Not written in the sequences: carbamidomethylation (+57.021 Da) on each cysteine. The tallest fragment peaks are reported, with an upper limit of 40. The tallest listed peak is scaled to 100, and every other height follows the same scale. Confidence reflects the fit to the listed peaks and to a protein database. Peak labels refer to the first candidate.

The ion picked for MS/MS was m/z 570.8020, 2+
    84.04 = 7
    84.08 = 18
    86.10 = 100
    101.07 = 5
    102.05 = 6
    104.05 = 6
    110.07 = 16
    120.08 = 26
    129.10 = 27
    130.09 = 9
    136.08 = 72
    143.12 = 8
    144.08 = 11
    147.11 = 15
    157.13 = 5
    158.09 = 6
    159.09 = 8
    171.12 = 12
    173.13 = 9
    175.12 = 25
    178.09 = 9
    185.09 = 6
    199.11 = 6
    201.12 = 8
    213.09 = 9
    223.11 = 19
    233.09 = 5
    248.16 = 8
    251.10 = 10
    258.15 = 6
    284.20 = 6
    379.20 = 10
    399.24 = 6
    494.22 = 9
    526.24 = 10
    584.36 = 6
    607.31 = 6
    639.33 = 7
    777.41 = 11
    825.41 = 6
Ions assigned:
y1 +K	147.11
y2 +T	248.16
y3 +M	379.20
y4 +D	494.22
y5 +L	607.31
y7 +GL	777.41
b2 +YS	251.10
y1-H2O	129.10
y1-NH3	130.09
b2-H2O	233.09
a2	223.11
SI-CO internal	173.13
SI internal	201.12
immonium K-NH3	84.08
immonium L/I	86.10
immonium M	104.05
immonium Y	136.08
Peptide matches: {"YSIGLLDMTK": 0.99}
Theoretical neutral mass: 1139.5896 Da; Matched intensity: 62%; Cleavages seen: 7 of 9; Protein's organism: Mus musculus

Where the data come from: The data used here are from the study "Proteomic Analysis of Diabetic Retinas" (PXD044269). The sample is from Mus musculus. Conditions of this sample: strain: C57BL/6J; material: retina; extract: global proteome (no glycan enrichment). Proteolysis: trypsin. Fragment spectra were generated by HCD and measured on LTQ Orbitrap Velos.